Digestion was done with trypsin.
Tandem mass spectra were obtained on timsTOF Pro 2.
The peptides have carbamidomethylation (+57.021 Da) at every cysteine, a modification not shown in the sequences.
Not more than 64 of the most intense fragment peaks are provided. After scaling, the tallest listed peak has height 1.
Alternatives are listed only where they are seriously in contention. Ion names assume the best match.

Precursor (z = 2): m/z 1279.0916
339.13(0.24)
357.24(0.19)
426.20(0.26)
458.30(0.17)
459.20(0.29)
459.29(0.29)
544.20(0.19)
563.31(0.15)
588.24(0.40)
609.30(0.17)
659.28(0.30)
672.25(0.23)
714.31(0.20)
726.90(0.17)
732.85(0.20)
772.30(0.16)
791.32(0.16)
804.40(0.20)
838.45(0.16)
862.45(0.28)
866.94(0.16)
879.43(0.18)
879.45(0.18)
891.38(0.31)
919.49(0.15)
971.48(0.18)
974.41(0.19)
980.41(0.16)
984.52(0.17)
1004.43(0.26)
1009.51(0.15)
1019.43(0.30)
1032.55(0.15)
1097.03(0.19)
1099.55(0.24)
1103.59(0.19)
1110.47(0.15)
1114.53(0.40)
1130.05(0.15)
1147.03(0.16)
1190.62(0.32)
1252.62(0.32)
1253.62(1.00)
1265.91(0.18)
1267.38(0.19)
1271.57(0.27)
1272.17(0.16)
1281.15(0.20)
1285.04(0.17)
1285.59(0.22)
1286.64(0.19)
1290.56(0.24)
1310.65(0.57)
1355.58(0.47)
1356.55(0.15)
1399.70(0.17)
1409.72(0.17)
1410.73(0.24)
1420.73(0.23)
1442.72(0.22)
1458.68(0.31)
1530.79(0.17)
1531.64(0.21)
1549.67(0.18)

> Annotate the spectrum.
357.24,y3
458.30,y4
459.20,b4
588.24,b5
659.28,b6
772.30,b7-H2O
862.45,y8
891.38,b8
1009.51,y9
1019.43,b9
1310.65,y12
1409.72,y13
1410.73,y13 M+1
1531.64,b14-NH3

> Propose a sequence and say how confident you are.
AQMQEAMTQEVSDVFSDTTTPIK, 0.99

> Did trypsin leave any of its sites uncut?
No site was missed.

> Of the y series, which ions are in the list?
y3, y4, y8, y9, y12 and y13.

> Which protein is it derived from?
Vinculin (Vcl, Q64727), residues 585 to 607.

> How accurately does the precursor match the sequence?
Referenced to the computed m/z of 1279.0935, the error is -1.5 ppm.